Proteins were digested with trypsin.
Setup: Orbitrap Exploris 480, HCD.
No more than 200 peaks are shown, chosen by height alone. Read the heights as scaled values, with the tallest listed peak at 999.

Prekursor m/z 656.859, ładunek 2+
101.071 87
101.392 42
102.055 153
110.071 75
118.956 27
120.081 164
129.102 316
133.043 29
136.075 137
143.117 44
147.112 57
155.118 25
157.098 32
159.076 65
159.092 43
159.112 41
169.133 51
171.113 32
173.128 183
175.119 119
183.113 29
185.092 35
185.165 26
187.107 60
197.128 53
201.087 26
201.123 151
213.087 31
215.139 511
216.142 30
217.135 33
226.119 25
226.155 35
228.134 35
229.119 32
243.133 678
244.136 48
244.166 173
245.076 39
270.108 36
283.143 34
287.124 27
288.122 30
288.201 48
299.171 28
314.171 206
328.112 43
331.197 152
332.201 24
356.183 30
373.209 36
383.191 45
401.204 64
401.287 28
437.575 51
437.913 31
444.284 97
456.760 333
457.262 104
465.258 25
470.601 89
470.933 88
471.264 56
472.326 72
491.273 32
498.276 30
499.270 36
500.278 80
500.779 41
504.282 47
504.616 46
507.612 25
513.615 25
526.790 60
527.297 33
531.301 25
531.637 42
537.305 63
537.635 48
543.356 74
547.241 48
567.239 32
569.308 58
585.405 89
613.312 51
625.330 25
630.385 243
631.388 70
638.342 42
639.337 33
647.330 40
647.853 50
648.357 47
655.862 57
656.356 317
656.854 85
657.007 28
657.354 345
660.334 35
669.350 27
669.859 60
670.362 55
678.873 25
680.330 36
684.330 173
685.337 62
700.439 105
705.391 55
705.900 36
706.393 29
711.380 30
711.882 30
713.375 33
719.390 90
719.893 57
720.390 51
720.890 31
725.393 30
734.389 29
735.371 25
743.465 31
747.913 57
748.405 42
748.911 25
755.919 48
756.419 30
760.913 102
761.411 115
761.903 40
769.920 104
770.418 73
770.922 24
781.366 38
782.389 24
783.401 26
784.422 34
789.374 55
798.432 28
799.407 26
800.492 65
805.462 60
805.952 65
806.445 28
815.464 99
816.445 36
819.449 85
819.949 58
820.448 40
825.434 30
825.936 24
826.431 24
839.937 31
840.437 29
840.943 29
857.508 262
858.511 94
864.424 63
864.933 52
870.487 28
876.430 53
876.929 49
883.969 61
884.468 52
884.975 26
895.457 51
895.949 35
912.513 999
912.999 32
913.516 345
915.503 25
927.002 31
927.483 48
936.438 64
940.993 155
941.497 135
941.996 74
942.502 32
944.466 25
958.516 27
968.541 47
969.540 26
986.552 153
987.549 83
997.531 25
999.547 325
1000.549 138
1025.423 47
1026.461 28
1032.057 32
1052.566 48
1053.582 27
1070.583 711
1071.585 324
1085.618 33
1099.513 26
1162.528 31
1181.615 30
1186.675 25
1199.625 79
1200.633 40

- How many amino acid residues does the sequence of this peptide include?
  The peptide is 12 residues long.

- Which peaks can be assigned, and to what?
  y8+	912.513
y10+	1070.583
b2+	243.133
a2+	215.139
y8+ isotope	913.516
y8++	456.760
y9+	999.547
y10+ isotope	1071.585
b3+	314.171
immonium E	102.055
DI-CO internal	201.123
y9+ isotope	1000.549
y1+	175.119
y6+	700.439
y8++ isotope	457.262
y7+	815.464
y5+	585.405
precursor++	656.854
y9++	500.278
y11+	1199.625
y4+	472.326
AS internal	159.076
b4+	401.204
y10-H2O++	526.790
precursor-H2O++	647.853
y10-H2O+	1052.566
y2+	288.201
b2+ isotope	244.136
precursor-H2O++ isotope	648.357
b4-H2O+	383.191
PDD internal	328.112
y9++ isotope	500.779
y11+ isotope	1200.633
a4+	373.209
SP internal	185.092
y9-H2O++	491.273
SP-CO internal	157.098
DI internal	229.119
PD internal	213.087
y11-H2O+	1181.615
a2+ isotope	216.142
y7-NH3+	798.432
y3+	401.287
EA internal	201.087

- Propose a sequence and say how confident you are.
  LEASPDDIALLR
Estimated probability: 0.99
Close rivals: none

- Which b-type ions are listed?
  b2, b3 and b4.